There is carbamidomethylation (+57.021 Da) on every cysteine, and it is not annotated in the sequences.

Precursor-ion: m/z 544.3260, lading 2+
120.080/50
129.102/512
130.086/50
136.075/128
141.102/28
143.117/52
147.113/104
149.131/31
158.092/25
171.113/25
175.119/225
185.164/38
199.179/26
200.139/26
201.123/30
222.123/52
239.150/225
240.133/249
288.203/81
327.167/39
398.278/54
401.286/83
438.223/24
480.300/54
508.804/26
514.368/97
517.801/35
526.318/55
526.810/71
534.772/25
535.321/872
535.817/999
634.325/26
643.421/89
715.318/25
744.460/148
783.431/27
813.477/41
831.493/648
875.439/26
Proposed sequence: QKSTELLIR, 99%
Modified residues: none; Chemical formula: C47H86N14O15; Theoretical neutral mass: 1086.6397 Da; Intensity explained: 70%; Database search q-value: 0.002; Observed mass: 1086.637 Da
Assignments:
120.080/50 <unassigned>
129.102/512 <unassigned>
130.086/50 <unassigned>
136.075/128 <unassigned>
141.102/28 <unassigned>
143.117/52 <unassigned>
147.113/104 <unassigned>
149.131/31 <unassigned>
158.092/25 <y1-NH3>
171.113/25 <unassigned>
175.119/225 <y1>
185.164/38 <unassigned>
199.179/26 <unassigned>
200.139/26 <unassigned>
201.123/30 <unassigned>
222.123/52 <unassigned>
239.150/225 <b2-H2O>
240.133/249 <b2-NH3>
288.203/81 <y2>
327.167/39 <b3-NH3>
398.278/54 <unassigned>
401.286/83 <y3>
438.223/24 <unassigned>
480.300/54 <y8(2+)>
508.804/26 <unassigned>
514.368/97 <y4>
517.801/35 <unassigned>
526.318/55 <unassigned>
526.810/71 <unassigned>
534.772/25 <unassigned>
535.321/872 <precursor-H2O(2+)>
535.817/999 <precursor-NH3(2+)>
634.325/26 <unassigned>
643.421/89 <unassigned>
715.318/25 <unassigned>
744.460/148 <y6>
783.431/27 <b7-NH3>
813.477/41 <y7-H2O>
831.493/648 <y7>
875.439/26 <unassigned>

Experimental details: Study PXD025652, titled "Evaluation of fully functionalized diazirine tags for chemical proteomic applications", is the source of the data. Species of origin: Homo sapiens. Protease used: trypsin. The instrument in this experiment was Orbitrap Fusion Lumos; ions were fragmented by HCD.